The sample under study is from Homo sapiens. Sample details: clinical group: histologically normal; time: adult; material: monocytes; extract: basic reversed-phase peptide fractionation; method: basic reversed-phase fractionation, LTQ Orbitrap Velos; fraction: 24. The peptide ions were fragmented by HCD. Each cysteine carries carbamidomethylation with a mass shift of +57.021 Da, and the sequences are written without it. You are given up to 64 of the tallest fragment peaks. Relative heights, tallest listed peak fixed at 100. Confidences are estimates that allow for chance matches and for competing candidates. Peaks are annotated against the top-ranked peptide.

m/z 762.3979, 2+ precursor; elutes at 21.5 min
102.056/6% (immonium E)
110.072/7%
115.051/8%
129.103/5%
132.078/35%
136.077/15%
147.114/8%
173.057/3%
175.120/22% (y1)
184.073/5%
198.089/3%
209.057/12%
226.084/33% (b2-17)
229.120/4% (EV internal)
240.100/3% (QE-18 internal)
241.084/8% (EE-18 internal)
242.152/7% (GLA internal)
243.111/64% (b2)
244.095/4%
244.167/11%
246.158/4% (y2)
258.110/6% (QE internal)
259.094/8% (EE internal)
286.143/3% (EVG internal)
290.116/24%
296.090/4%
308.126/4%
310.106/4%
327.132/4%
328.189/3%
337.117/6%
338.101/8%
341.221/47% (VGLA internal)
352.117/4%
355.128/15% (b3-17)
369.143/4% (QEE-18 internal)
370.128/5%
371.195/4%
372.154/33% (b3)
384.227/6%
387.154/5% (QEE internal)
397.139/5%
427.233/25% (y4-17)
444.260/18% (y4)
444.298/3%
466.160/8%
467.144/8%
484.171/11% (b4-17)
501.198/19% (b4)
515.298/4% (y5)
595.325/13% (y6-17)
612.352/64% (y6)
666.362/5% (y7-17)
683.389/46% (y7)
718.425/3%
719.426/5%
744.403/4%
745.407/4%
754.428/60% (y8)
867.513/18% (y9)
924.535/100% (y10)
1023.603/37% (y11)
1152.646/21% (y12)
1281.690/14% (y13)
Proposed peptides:
1) NQEEVGLAAPAPTAR (0.99)
Modified residues: none
Backbone bonds with an ion: 12 of 14
Protein match: Myeloid cell nuclear differentiation antigen (MNDA, P41218)
Position in protein: 105-119
Taxon: Homo sapiens
Observed mass: 1522.781 Da
Order taken from the database: N1-Q2, P12-T13